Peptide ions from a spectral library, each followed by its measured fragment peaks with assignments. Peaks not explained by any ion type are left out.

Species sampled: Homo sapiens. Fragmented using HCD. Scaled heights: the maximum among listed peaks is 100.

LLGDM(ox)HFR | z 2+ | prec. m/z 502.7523
175.1185  10 <y1>
199.1803  100 <a2>
227.1750  25 <b2>
284.1965  3 <b3>
322.1870  14 <y2>
357.6671  1 <y6-CH4SO++>
389.6679  8 <y6++>
399.2242  3 <b4>
446.2112  6 <y7++>
459.2443  10 <y3>
542.2833  15 <y4-CH4SO>
606.2808  16 <y4>
657.3118  2 <y5-CH4SO>
683.3196  3 <b6>
714.3311  52 <y6-CH4SO>
721.3080  6 <y5>
760.3210  2 <y6-H2O>
761.3085  1 <y6-NH3>
778.3290  91 <y6>
827.4139  5 <y7-CH4SO>
830.3864  1 <b7>
891.4211  7 <y7>
Posterior probability: 99%

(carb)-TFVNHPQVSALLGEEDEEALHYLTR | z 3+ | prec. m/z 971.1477
102.0552  11 <immonium E>
110.0714  64 <immonium H>
120.0808  34 <immonium F>
175.1188  28 <y1>
187.0713  18 <int. GE>
224.1140  14 <int. NH-CO>
226.1187  13 <int. PQ>
252.1093  13 <int. NH>
274.1187  58 <b2-H2O>
276.1664  29 <y2>
292.1292  13 <b2>
325.1879  19 <int. PQV>
389.2506  55 <y3>
391.1978  33 <b3>
431.1400  12 <int. GEED>
552.3135  90 <y4>
614.3073  18 <a5>
642.2994  52 <b5>
689.3738  100 <y5>
802.4575  60 <y6>
867.4089  15 <b7>
873.4943  54 <y7>
966.4758  41 <b8>
1002.5399  44 <y8>
1035.5015  14 <b9-H2O>
1053.5123  18 <b9>
1106.5421  15 <b10-H2O>
1107.5286  13 <b10-NH3>
1124.5477  81 <b10>
1131.5823  24 <y9>
1237.6327  74 <b11>
1246.6038  42 <y10>
1350.7183  22 <b12>
1375.6530  24 <y11>
1561.7037  31 <y13>
Posterior probability: 99%